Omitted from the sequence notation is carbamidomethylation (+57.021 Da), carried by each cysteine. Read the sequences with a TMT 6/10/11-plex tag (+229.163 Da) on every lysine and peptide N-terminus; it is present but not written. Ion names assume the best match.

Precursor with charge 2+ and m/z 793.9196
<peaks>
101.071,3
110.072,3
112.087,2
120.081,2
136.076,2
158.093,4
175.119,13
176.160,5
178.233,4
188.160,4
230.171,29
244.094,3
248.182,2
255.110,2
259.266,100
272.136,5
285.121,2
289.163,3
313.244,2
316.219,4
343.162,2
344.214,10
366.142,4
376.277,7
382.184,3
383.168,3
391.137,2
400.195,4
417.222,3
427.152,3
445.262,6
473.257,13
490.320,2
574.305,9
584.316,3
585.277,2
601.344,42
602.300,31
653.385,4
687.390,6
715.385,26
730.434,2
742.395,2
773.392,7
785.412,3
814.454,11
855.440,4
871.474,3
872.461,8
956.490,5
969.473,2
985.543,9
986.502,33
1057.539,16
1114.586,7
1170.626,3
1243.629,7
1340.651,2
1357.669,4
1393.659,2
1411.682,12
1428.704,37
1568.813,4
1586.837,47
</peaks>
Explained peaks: 175.119: y1 +R, 289.163: y2 +N, 417.222: y3 +Q, 601.344: y5 +AI, 773.392: y7 +GD, 872.461: y8 +V, 985.543: y9 +I, 1114.586: y10 +E, 1243.629: y11 +E, 344.214: b1 +N, 473.257: b2 +E, 602.300: b3 +E, 715.385: b4 +I, 814.454: b5 +V, 871.474: b6 +G, 986.502: b7 +D, 1057.539: b8 +A, 1170.626: b9 +I, 158.093: y1-NH3, 272.136: y2-NH3, 400.195: y3-NH3, 584.316: y5-NH3, 855.440: y8-NH3, 585.277: b3-NH3, 969.473: b7-NH3, 316.219: a1, 445.262: a2, 574.305: a3, 687.390: a4, 785.412: precursor-NH3^2+, 1586.837: precursor, 244.094: int GDA, 343.162: int VGDA, 101.071: imm. Q, 112.087: imm. R-NH3, 230.171: cleaved tag
Call: NEEIVGDAIQNR, probability 0.99
Modified residues: only the fixed ones
Chemical formula: C63[13C]4H112N19[15N]O24
Error: -1.0 ppm
Explained intensity: 63%
Bond coverage: 11 of 11
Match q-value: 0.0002
Organism: Bacillus subtilis
Neutral mass: 1585.825 Da

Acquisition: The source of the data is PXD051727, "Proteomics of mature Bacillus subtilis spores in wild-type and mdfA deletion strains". The sample comes from Bacillus subtilis PY79. The digest was prepared with trypsin. Instrument for these spectra: Orbitrap Fusion.